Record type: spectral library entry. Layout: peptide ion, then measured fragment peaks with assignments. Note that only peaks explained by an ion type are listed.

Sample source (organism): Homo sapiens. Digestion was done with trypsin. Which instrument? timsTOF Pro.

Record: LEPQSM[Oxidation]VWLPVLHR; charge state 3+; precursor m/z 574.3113
311.197 647 [y5^2]
334.145 724 [int. SM[Oxidation]V]
425.263 1400 [y3]
524.328 398 [y4]
621.384 9999 [y5]
702.308 394 [b6]
707.899 411 [y12-CH4SO^2]
734.465 1764 [y6]
739.901 2040 [y12^2]
745.333 1366 [int. PQSM[Oxidation]VW]
783.371 377 [b7-H2O]
801.381 696 [b7]
920.546 1279 [y7]
1019.616 475 [y8]
Probability: 99%

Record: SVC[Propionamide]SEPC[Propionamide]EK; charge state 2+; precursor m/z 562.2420
274.129 806 [y4^2]
547.255 9999 [y4]
676.293 1480 [y5]
763.328 4236 [y6]
937.374 7342 [y7]
Probability: 99%

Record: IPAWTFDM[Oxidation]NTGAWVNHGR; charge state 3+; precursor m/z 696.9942
369.197 1446 [y3]
384.704 1219 [y6^2]
448.730 1189 [y8^2]
456.226 1250 [int. PAWT]
483.240 6450 [y4]
582.313 9999 [y5]
659.302 5361 [y17^3]
716.379 1177 [b6]
718.317 1550 [int. PAWTFD]
751.361 1293 [y6-NH3]
760.854 1489 [y13^2]
768.391 9877 [y6]
802.851 1311 [y14-NH3^2]
831.404 2658 [b7]
839.425 2805 [y7]
896.449 8837 [y8]
979.438 1869 [y17-H2O^2]
997.496 3247 [y9]
1092.490 1201 [b9]
Probability: 99%

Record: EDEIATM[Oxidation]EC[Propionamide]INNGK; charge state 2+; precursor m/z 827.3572
245.077 932 [b2]
318.181 953 [y3]
356.109 1170 [b3-H2O]
374.121 9999 [b3]
432.220 3559 [y4]
469.192 2074 [b4-H2O]
487.202 3342 [b4]
540.233 2229 [b5-H2O]
548.743 1583 [y9^2]
558.243 2824 [b5]
575.257 2298 [y10-H2O^2]
641.276 1605 [b6-H2O]
719.351 2424 [y6]
788.318 974 [b7-H2O]
818.358 1311 [p-H2O^2]
830.385 1023 [y7-H2O]
848.388 2012 [y7]
995.428 3757 [y8]
1079.452 946 [y9-NH3]
1096.479 4226 [y9]
1167.511 5527 [y10]
Probability: 99%